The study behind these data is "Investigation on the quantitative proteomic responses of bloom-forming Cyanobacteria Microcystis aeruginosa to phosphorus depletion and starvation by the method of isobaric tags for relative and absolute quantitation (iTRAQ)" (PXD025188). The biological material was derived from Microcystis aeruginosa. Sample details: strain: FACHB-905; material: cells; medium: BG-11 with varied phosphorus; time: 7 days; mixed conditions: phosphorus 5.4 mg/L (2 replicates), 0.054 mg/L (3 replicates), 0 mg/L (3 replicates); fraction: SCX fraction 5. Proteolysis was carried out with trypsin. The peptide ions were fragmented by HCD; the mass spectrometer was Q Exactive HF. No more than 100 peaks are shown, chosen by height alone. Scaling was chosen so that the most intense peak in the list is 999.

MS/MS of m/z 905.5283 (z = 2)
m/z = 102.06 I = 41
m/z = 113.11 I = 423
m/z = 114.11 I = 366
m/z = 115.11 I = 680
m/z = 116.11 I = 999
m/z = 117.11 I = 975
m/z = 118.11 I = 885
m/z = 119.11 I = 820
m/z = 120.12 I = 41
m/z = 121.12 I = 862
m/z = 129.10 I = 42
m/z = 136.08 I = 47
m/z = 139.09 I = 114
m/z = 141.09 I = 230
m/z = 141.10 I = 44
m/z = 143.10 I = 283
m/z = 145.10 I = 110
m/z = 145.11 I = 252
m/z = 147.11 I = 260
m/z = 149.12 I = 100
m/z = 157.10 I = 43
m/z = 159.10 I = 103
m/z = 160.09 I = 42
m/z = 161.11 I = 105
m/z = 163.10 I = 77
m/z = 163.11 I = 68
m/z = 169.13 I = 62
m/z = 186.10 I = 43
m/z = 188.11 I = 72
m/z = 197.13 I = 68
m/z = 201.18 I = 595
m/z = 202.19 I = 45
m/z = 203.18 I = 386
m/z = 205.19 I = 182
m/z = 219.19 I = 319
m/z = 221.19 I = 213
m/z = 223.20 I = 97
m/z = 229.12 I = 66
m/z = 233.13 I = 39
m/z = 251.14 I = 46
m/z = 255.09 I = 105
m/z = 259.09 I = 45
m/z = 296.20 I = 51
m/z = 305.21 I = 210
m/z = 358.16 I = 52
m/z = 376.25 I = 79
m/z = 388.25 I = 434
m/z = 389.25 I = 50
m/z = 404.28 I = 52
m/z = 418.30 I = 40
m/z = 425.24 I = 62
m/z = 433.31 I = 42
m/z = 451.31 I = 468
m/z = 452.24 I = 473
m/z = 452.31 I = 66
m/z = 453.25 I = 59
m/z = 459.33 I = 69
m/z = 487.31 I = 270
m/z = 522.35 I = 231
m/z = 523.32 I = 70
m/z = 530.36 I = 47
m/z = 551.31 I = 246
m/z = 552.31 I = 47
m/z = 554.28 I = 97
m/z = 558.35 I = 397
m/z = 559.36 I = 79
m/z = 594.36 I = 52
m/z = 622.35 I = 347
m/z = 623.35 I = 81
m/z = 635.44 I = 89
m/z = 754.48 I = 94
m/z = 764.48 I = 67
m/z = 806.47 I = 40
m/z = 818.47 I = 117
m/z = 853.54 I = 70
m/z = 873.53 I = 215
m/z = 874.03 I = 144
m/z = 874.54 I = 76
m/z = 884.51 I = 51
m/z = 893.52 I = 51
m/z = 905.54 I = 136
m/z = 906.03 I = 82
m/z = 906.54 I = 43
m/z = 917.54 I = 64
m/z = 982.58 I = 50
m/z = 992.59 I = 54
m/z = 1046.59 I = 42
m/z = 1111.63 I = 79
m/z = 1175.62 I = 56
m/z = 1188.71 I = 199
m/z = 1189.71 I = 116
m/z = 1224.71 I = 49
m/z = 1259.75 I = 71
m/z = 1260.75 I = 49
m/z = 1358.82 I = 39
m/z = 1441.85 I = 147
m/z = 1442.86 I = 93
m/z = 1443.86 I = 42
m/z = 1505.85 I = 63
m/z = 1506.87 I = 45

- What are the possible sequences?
  [iTRAQ8plex]-M[Oxidation]VAPVVEEIAK[iTRAQ8plex] (confidence 99%)

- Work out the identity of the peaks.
  451.31 y1; 522.35 y2; 635.44 y3; 764.48 y4; 893.52 y5; 992.59 y6; 1188.71 y8; 1259.75 y9; 1358.82 y10; 452.24 b1; 551.31 b2; 622.35 b3; 818.47 b5; 917.54 b6; 1046.59 b7; 1175.62 b8; 487.31 b2-CH4SO; 558.35 b3-CH4SO; 754.48 b5-CH4SO; 853.54 b6-CH4SO; 982.58 b7-CH4SO; 1111.63 b8-CH4SO; 1224.71 b9-CH4SO; 523.32 a2; 594.36 a3; 873.53 precursor-CH4SO(2+); 296.20 internal PVV; 358.16 internal VEE; 554.28 internal PVVEE; 102.06 imm E; 113.11 reporter; 114.11 reporter; 115.11 reporter; 116.11 reporter; 117.11 reporter; 118.11 reporter; 119.11 reporter; 120.12 reporter; 121.12 reporter; 452.31 y1 M+1; 453.25 b1 M+1; 552.31 b2 M+1; 559.36 b3-CH4SO M+1; 623.35 b3 M+1; 874.03 precursor-CH4SO(2+) M+1; 874.54 precursor-CH4SO(2+) M+2; 1189.71 y8 M+1; 1260.75 y9 M+1

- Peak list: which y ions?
  y1, y2, y3, y4, y5, y6, y8, y9 and y10.